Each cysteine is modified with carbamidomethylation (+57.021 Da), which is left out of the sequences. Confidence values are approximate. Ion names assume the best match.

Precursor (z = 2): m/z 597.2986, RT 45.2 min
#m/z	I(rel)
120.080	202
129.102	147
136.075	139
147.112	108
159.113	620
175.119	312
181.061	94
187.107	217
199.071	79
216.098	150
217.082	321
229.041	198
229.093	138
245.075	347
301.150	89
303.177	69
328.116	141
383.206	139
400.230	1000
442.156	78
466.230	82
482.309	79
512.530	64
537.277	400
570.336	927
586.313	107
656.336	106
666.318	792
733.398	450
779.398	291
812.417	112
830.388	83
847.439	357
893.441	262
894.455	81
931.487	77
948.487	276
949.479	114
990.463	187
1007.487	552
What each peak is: {"120.080": "imm. F", "159.113": "a2", "175.119": "y1", "187.107": "b2", "301.150": "b3", "303.177": "y2", "537.277": "y4", "666.318": "y5", "779.398": "y6", "893.441": "y7", "990.463": "y8-NH3", "1007.487": "y8"}
Suggested sequence: SVNNLESFQR
P(correct): 99%
Modified residues: none
Elemental formula: C50H80N16O18
Mass error: -0.8 ppm
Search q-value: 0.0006
Source protein: NF-kappa-B inhibitor-interacting Ras-like protein 1 (NKIRAS1, Q9NYS0)
Protein's organism: Homo sapiens
Termini: one end was not made by the enzyme
Residues whose order the peaks leave open: S1-V2, S7-F8

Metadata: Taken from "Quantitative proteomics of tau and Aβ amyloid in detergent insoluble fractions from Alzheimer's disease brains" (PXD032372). The sample was obtained from Homo sapiens. Sample conditions: material: frontal cortex; clinical group: Alzheimer's disease. Protease used: trypsin. The instrument in this experiment was Orbitrap Eclipse; ions were fragmented by HCD.